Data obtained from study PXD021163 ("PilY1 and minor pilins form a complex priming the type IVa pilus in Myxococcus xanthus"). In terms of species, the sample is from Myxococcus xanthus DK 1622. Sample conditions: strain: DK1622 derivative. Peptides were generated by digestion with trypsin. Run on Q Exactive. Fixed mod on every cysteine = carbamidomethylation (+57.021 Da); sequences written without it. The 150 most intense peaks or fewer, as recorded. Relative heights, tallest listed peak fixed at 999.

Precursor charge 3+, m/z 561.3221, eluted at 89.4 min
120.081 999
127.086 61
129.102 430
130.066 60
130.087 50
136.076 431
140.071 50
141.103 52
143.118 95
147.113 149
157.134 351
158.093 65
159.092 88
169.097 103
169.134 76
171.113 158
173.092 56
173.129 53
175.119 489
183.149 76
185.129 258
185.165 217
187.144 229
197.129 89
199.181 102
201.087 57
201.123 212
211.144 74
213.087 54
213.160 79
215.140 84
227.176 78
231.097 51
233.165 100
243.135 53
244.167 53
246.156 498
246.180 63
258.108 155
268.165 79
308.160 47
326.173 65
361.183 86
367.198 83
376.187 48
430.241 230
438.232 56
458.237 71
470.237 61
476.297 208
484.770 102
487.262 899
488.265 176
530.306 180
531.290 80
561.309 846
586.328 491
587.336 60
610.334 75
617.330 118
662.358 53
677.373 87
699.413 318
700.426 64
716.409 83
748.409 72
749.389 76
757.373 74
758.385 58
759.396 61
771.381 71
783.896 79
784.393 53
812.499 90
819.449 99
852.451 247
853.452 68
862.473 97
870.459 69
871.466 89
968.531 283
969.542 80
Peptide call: LTAADIDAVILVGGPTR, 99%
Mods: none
Elemental formula: C74H128N20O24
Calculated mass: 1680.9410 Da
Precursor mass error: +2.0 ppm
Backbone bonds with an ion: 8 of 16
Measured neutral mass: 1680.944 Da
Ion assignments: 487.26 [y5+] | 586.33 [y6+] | 175.12 [y1+] | 699.41 [y7+] | 852.45 [b9-H2O+] | 430.24 [y4+] | 187.14 [a2+] | 488.27 [y5+ iso1] | 258.11 [int(AAD)] | 812.50 [y8+] | 197.13 [b2-H2O+] | 215.14 [b2+] | 268.17 [b3-H2O+] | 771.38 [b8+] | 870.46 [b9+] | 853.45 [b9-H2O+ iso1] | 158.09 [y1-NH3+] | 470.24 [y5-NH3+] | 587.34 [y6+ iso1]